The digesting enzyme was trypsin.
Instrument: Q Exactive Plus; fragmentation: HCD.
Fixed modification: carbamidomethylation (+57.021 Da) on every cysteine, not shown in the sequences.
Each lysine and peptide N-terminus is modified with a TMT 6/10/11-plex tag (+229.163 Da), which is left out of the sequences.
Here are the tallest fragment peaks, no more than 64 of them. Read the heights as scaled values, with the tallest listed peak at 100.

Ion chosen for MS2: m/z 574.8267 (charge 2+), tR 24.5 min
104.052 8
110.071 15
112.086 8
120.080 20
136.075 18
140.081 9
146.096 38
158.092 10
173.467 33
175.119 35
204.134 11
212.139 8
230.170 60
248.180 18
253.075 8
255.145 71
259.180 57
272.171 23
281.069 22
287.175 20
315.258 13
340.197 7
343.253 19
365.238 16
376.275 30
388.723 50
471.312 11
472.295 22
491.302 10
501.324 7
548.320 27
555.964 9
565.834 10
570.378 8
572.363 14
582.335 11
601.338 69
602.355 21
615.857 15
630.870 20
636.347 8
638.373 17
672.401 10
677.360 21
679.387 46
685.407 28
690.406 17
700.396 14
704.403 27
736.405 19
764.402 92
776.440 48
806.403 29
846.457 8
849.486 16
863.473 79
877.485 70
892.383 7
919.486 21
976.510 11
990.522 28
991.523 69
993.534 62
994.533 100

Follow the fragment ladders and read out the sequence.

The precursor ion at m/z 574.8267 carries charge 2+, so its neutral mass is 1147.639 Da.

From the C-terminus, the y series, with water plus one proton (19.018) as its origin:
y1 175.119: +156.101 = R
y2 272.171: +97.052 = P
y4 548.320: +276.149 = possibly L/I + Y
y5 677.360: +129.040 = E
y6 806.403: +129.043 = E
Subtracting the last y ion from MH+: 342.24 = L/I with the terminal +229.16

b series, read from the N-terminus, starting from a proton (1.007):
b1 343.253: +342.246 = L/I with the terminal +229.16
b2 472.295: +129.042 = E
b3 601.338: +129.043 = E
b4 764.402: +163.064 = Y
b5 877.485: +113.083 = L/I
The gap from the last b ion to the whole peptide (MH+, less water) is 253.15, which corresponds to possibly P + R

LEEYLPR matches; calculated mass 1147.644 Da. Note that the steps do not separate L from I.

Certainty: 0.99
Peak annotations: 175.119 -> y1 +R | 272.171 -> y2 +P | 548.320 -> y4 +YL | 677.360 -> y5 +E | 806.403 -> y6 +E | 343.253 -> b1 +L | 472.295 -> b2 +E | 601.338 -> b3 +E | 764.402 -> b4 +Y | 877.485 -> b5 +L | 158.092 -> y1-NH3 | 255.145 -> y2-NH3 | 315.258 -> a1 | 736.405 -> a4 | 849.486 -> a5 | 112.086 -> imm R-NH3 | 136.075 -> imm Y | 230.170 -> cleaved tag